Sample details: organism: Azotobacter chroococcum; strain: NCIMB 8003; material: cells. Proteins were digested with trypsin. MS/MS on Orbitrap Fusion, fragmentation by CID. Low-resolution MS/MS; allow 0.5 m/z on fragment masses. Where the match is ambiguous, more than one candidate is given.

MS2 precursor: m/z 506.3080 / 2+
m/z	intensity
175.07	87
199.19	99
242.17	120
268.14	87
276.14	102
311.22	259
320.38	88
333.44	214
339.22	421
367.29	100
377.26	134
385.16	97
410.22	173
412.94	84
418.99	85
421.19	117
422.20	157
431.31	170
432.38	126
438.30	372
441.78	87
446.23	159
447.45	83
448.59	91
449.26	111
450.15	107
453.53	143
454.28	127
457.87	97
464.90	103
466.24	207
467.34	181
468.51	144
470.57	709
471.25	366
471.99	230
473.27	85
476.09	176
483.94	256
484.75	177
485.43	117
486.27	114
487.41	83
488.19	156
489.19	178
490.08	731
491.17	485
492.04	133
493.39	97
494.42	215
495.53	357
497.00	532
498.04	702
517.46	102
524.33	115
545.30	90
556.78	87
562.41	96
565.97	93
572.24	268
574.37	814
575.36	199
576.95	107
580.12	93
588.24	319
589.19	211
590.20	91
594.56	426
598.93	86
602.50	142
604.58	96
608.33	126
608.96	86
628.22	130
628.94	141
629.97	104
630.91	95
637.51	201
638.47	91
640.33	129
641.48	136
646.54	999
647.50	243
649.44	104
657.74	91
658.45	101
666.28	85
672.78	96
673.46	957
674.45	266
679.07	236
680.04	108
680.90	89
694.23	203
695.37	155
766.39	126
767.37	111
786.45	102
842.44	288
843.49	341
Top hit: APGIVGAITGR
Confidence in the match: confident, 99%
Molecular formula: C44H78N14O13; Matched intensity: 23%; Bonds covered: 6 of 10; Neutral mass: 1010.601 Da
Annotation: 673.46: y7, 574.37: y6, 497.00: prec-H2O 2+, 339.22: b4, 438.30: b5, 843.49: y9, 674.45: y7 M+1, 311.22: a4, 575.36: y6 M+1, 446.23: y4, 786.45: y8, 175.07: y1